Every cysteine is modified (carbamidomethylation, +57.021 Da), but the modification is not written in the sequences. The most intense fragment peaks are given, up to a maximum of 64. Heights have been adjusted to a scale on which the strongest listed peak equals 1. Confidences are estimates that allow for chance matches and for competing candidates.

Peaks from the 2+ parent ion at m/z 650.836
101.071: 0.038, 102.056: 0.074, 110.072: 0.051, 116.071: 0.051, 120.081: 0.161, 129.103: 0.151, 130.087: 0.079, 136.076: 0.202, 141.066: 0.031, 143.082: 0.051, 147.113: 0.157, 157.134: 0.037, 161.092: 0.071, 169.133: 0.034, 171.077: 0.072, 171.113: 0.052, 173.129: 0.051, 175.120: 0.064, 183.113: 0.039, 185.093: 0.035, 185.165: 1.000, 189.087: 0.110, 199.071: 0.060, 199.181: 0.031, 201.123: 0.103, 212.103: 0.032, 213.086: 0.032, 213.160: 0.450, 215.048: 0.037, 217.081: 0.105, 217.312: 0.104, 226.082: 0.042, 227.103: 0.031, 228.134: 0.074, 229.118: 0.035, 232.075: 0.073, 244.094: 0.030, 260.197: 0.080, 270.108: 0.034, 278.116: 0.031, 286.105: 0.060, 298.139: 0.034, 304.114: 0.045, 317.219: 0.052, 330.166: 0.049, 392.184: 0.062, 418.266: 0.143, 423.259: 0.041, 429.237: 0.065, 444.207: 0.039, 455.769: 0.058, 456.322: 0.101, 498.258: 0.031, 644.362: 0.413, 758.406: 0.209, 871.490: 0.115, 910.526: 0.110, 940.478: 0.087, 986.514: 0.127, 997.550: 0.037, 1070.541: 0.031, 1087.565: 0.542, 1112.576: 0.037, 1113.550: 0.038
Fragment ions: y1 at 147.113; y2 at 260.197; y4 at 456.322; y8 at 910.526; y8^2 at 455.769; y9 at 997.550; y10 at 1112.576; b2 at 189.087; b3 at 304.114; y1-H2O at 129.103; y1-NH3 at 130.087; b2-H2O at 171.077; b3-H2O at 286.105; a2 at 161.092; immonium E at 102.056
Possible identities:
#1 STDSPDLEPVLK	0.99
Monoisotopic mass: 1299.6558 Da | Explained intensity: 19% | Backbone bonds with an ion: 6 of 11 | Protein: Kininogen-1 (Kng1, O08677) | Residues: 149-160 | Species: Mus musculus | Specificity: one end was not made by the enzyme | Residues the ladder does not order: S1-T2, P5-E8, P9-V10

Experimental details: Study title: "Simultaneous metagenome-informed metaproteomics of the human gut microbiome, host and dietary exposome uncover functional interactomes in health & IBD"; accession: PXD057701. The study's record names Homo sapiens and Mus musculus. Proteins were cut into peptides with trypsin. Fragmentation technique: HCD.